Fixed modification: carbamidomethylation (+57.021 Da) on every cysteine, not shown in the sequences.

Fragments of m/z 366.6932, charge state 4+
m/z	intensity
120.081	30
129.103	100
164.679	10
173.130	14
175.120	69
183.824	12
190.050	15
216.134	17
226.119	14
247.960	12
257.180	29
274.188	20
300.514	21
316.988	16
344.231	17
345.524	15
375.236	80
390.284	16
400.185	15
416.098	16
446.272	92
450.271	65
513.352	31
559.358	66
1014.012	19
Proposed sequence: M[Oxidation]SKSDPDKLATVR 99%
Mods: oxidation on M1
Chemical formula: C60H106N18O22S
Monoisotopic mass: 1462.7450 Da
Error: -0.9 ppm
Share of listed intensity explained: 55%
Cleavages seen: 7 of 12
Protein: Tryptophan--tRNA ligase, mitochondrial (WARS2, Q9UGM6)
Precursor neutral mass: 1462.744 Da
Marked peaks: y4 (446.272); y3 (375.236); y1 (175.120); y5 (559.358); y8²⁺ (450.271); y8³⁺ (300.514); y2 (274.188); SK internal (216.134); y6²⁺ (344.231)

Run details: Sample from Homo sapiens. The protease here was trypsin. These are HCD spectra.